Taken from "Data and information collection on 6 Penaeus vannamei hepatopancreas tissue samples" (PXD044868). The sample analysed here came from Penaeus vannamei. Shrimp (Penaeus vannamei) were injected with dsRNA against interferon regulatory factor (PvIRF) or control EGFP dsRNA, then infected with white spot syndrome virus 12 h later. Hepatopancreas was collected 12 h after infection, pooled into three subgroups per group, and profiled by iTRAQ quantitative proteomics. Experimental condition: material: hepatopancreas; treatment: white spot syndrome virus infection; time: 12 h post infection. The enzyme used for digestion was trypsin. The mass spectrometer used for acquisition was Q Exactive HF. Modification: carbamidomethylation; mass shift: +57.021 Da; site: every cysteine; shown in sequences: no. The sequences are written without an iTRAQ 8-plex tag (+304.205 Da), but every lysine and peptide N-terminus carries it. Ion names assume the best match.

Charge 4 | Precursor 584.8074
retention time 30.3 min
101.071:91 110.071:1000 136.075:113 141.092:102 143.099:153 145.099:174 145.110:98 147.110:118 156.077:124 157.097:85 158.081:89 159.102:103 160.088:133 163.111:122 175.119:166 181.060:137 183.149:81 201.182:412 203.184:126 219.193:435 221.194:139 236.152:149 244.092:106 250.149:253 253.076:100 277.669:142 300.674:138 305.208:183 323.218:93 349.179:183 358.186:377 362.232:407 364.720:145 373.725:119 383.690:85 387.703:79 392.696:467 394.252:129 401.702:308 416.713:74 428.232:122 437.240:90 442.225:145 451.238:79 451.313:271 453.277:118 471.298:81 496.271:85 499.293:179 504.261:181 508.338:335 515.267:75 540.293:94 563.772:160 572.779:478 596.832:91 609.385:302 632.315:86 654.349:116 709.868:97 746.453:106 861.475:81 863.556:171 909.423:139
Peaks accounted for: immonium H = 110.071, b8^2 = 572.779, b5-H2O^2 = 392.696, b1 = 362.232, b4^2 = 358.186, y2 = 508.338, b5^2 = 401.702, y3 = 609.385, y1 = 451.313, b2^2 = 250.149, b4-H2O^2 = 349.179, b2 = 499.293, b8-H2O^2 = 563.772, b6-H2O^2 = 442.225, y4-H2O^2 = 364.720, b3^2 = 300.674, y4^2 = 373.725, y9^2 = 654.349, y4 = 746.453, internal QD = 244.092, y10-NH3^2 = 709.868, y7^2 = 540.293, y8^2 = 596.832, immonium Q = 101.071, a2 = 471.298, y5 = 861.475, b6^2 = 451.238, b7^2 = 515.267
Candidate: GHTDSVQDIAFDHTGK
Match confidence: 99%
Theoretical neutral mass: 2335.2018 Da
Cleavages seen: 14 of 15
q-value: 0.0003
Neutral mass: 2335.200 Da
Order taken from the database: A10-F11